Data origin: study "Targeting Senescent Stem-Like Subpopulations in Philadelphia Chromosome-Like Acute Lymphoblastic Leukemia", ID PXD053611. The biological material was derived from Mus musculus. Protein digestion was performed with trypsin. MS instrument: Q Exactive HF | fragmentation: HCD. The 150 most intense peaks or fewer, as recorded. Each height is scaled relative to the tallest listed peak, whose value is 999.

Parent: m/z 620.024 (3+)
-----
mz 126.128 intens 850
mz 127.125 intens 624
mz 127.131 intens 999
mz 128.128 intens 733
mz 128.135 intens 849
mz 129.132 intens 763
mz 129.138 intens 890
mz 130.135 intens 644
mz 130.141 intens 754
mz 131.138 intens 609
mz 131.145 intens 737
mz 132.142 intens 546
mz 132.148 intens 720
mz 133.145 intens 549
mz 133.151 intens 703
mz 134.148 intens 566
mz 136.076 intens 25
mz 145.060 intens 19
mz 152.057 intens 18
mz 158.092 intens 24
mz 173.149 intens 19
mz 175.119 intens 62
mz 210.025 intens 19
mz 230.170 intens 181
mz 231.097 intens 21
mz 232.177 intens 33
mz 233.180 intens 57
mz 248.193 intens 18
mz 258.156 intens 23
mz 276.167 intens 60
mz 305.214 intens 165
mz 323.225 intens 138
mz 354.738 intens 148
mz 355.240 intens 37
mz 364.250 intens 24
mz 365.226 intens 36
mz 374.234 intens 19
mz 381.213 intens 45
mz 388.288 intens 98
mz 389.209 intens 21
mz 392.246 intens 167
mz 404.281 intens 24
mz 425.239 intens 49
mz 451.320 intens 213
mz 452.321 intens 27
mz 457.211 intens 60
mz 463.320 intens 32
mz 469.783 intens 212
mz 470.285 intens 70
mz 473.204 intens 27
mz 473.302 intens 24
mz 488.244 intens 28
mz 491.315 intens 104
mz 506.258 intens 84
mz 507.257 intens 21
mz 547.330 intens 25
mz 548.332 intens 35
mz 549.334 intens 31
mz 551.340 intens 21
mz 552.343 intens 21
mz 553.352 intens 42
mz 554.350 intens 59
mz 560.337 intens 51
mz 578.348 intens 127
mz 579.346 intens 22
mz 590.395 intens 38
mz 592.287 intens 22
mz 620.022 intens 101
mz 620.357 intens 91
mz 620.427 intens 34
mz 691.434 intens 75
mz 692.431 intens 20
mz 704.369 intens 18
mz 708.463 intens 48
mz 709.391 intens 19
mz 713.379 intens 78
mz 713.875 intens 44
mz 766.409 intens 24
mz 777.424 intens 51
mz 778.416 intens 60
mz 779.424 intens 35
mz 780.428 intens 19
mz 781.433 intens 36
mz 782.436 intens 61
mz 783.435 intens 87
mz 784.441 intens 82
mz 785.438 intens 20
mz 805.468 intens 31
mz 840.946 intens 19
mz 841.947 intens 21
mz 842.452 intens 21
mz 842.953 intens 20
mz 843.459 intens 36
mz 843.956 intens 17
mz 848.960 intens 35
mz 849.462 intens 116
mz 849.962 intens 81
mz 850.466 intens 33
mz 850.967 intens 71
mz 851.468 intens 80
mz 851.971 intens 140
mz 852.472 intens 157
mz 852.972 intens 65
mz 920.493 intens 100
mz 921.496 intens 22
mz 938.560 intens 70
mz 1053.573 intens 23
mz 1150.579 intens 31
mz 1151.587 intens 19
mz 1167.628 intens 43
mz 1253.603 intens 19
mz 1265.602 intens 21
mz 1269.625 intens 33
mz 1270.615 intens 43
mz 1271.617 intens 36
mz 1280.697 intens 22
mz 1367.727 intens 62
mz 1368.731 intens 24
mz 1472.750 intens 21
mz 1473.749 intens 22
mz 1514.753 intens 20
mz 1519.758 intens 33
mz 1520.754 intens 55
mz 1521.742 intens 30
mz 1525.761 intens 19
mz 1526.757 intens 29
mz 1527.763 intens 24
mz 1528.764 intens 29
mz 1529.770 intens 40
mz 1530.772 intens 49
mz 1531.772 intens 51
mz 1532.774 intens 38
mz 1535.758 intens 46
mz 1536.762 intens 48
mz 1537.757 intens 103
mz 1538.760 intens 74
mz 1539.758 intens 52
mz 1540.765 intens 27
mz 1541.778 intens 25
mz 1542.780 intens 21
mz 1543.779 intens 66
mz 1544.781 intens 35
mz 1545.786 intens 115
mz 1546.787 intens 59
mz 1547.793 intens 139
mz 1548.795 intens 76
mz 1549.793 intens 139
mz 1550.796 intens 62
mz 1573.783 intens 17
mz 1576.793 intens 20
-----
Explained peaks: 451.32: y1 | 708.46: y3 | 354.74: y3++ | 938.56: y5 | 469.78: y5++ | 1053.57: y6 | 1167.63: y7 | 1280.70: y8 | 1367.73: y9 | 392.25: b1 | 491.32: b2 | 578.35: b3 | 691.43: b4 | 805.47: b5 | 920.49: b6 | 1150.58: b8 | 704.37: b10++ | 590.40: y2-NH3 | 473.30: b2-H2O | 560.34: b3-H2O | 364.25: a1 | 463.32: a2 | 620.02: p+++ | 488.24: int TETR | 305.21: intact tag | 126.13: reporter | 127.13: reporter | 127.13: reporter | 128.13: reporter | 128.14: reporter | 129.13: reporter | 129.14: reporter | 130.14: reporter | 130.14: reporter | 131.14: reporter | 131.15: reporter | 132.14: reporter | 132.15: reporter | 133.15: reporter | 133.15: reporter | 134.15: reporter | 355.24: y3++ isotope | 452.32: y1 isotope | 470.29: y5++ isotope | 579.35: b3 isotope | 620.36: p+++ isotope | 692.43: b4 isotope | 921.50: b6 isotope | 1151.59: b8 isotope | 1368.73: y9 isotope
Hits: {"[TMTpro]-SVSLNDTETRK[TMTpro]": "99%"}
Modified residues: a TMTpro tag on the N-terminus and a TMTpro tag on K11
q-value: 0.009
Protein: Vesicle-associated membrane protein-associated protein A (Vapa, Q9WV55)
Taxon: Mus musculus
Precursor neutral mass: 1857.050 Da
Specificity: one end was not made by the enzyme